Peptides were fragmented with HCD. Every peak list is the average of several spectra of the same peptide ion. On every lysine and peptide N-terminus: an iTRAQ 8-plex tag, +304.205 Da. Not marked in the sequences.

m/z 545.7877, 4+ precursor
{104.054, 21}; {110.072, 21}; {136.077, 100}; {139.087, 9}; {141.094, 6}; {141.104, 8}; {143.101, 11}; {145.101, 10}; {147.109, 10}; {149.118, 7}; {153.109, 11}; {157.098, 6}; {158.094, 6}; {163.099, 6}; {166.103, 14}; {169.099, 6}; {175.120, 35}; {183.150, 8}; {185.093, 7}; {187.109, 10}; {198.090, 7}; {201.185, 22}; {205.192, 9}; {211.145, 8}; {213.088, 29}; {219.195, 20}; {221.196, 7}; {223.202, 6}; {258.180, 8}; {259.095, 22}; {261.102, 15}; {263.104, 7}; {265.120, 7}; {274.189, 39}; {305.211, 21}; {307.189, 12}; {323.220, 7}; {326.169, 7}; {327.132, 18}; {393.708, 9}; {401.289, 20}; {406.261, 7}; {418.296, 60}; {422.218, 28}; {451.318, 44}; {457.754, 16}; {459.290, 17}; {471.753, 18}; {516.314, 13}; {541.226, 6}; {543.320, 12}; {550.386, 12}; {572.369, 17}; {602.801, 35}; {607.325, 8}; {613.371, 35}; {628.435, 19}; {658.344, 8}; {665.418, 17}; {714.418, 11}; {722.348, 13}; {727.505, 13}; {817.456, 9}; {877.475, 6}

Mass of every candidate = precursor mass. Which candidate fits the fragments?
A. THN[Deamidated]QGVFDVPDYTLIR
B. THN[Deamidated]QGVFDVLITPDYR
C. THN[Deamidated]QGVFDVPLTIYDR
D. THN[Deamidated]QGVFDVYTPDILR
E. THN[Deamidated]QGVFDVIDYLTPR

Choice D (THN[Deamidated]QGVFDVYTPDILR). Tally of matched b and y ions: 11 for A, 10 for B, 9 for C, 14 for D and 10 for E.

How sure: 0.99
Fragment matches: {"110.072": "H immonium", "136.077": "Y immonium", "158.094": "y1-NH3", "175.120": "y1", "305.211": "cleaved tag", "307.189": "y5^2", "326.169": "PDI internal", "393.708": "b4^2", "401.289": "y3", "406.261": "b1", "422.218": "b5^2", "471.753": "b6^2", "516.314": "y4", "543.320": "b2", "602.801": "b8^2", "613.371": "y5", "658.344": "b3", "714.418": "y6", "877.475": "y7"}